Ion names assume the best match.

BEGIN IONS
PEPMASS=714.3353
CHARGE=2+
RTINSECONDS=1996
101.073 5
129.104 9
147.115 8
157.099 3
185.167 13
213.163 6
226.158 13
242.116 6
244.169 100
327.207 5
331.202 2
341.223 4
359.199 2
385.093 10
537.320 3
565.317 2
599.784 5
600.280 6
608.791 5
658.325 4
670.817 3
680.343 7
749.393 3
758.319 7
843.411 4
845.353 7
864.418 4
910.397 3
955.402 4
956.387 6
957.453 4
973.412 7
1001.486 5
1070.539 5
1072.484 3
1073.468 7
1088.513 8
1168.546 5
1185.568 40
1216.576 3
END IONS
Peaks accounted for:
  147.115 y1
  910.397 y7
  1073.468 y8
  670.817 y11(2+)
  242.116 b3
  129.104 y1-H2O
  1168.546 y9-H2O
  157.099 a2
  101.073 immonium Q
Matches: {"SPGIYYNQENDK": 0.90}
Mods: none | Calculated monoisotopic mass: 1426.6365 Da | Matched intensity: 14% | Bond coverage: 5 of 11 | Measured neutral mass: 1426.656 Da | Order not shown by the fragments: P2-G3, Y6-D11
Likely also present: LVQSHDYNLDPK [z=2] - b2 213.163, y2 244.169, b3 341.223, y3 359.199, b5 565.317, b6 680.343, y6 749.393, b7 843.411, y7 864.418, b8 957.453, y8 1001.486, b9 1070.539, y9 1088.513, b10 1185.568, y10 1216.576

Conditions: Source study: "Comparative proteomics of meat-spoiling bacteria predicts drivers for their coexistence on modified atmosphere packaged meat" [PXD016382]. Experimental condition: material: bacterial cells; medium: meat simulation medium; time: exponential growth phase. The proteins underwent trypsin digestion. Setup: Q Exactive HF-X, HCD.